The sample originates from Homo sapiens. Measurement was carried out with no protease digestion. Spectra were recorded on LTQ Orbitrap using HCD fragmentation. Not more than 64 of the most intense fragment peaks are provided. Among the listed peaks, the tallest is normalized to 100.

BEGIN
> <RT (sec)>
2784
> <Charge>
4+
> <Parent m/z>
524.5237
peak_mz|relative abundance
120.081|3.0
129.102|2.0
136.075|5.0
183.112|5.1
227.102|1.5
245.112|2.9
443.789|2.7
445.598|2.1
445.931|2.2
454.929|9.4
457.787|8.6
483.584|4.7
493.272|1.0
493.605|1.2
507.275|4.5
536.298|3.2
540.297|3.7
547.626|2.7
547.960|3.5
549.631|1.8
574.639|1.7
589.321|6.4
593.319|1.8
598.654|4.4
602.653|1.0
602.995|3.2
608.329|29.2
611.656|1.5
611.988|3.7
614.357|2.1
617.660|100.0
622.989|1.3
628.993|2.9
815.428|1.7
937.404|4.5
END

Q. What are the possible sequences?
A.
* [Gln->pyro-Glu]-QVYDYREKRARVVFGPE | secure, 99%

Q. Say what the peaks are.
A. b15+++ at 617.660 | a2+ at 183.112 | imm Y at 136.075 | b11+++ at 483.584 | y9-NH3++ at 507.275 | b7+ at 937.404 | b14+++ at 598.654 | y13+++ at 536.298 | imm F at 120.081 | y2+ at 245.112 | y15+++ at 628.993 | b13+++ at 549.631 | b13-NH3++ at 815.428 | y14+++ at 574.639 | y2-H2O+ at 227.102

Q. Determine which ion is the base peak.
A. At m/z 617.660: b15+++, corresponding to the first 15 residues (QVYDYREKRARVVFG), charge 3+.

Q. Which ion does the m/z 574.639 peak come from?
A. Ion y14+++ is the peak at m/z 574.639: the last 14 residues (DYREKRARVVFGPE), charge 3+.

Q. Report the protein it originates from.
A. Major vault protein (MVP, Q14764), residues 469 to 485.